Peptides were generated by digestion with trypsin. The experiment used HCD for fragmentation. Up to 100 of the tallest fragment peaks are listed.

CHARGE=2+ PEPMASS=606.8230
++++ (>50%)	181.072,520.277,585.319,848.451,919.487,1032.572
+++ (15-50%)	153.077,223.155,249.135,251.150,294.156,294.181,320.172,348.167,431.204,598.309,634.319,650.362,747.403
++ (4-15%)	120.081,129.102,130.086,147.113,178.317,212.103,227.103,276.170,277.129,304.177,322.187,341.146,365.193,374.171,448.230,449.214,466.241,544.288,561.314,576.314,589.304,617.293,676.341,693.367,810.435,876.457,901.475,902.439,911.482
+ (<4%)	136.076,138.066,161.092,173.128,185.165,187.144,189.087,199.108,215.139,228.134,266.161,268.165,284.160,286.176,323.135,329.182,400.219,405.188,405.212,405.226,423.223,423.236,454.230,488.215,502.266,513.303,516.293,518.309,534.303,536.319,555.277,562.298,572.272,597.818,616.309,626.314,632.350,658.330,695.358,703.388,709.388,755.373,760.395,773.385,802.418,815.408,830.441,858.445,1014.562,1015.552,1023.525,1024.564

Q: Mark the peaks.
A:
  919.487 y_8
  520.277 y_4
  181.072 b_1
  848.451 y_7
  1032.572 y_9
  294.181 y_2
  294.156 b_2
  153.077 a_1
  634.319 y_5
  747.403 y_6
  598.309 parent-NH3²⁺
  147.113 y_1
  129.102 y_1-H2O
  676.341 b_6-NH3
  365.193 b_3
  227.103 internal PE
  693.367 b_6
  120.081 Imm-F
  448.230 b_4-H2O
  617.293 y_5-NH3
  374.171 internal PEF
  130.086 y_1-NH3
  901.475 y_8-H2O
  466.241 b_4
  276.170 y_2-H2O
  212.103 internal NP
  561.314 b_5-H2O
  902.439 b_8-NH3
  341.146 internal NPE
  502.266 y_4-H2O
  199.108 internal PE-CO
  215.139 internal TI
  266.161 a_2
  329.182 internal TIN
  597.818 parent-H2O²⁺
  400.219 internal ATIN
  488.215 internal NPEF
  268.165 internal LAT-H2O
  187.144 internal TI-CO
  616.309 y_5-H2O
  830.441 y_7-H2O
  1014.562 y_9-H2O
  423.223 y_3
  1015.552 y_9-NH3
  228.134 internal IN
  454.230 internal INPE
  405.212 y_3-H2O
  286.176 internal LAT
  323.135 internal NPE-H2O

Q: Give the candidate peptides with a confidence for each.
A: (+43.01)-HLATINPEFK (90%)

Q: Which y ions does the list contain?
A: y1, y2, y3, y4, y5, y6, y7, y8 and y9.

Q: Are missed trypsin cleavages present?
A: Missed cleavages: none.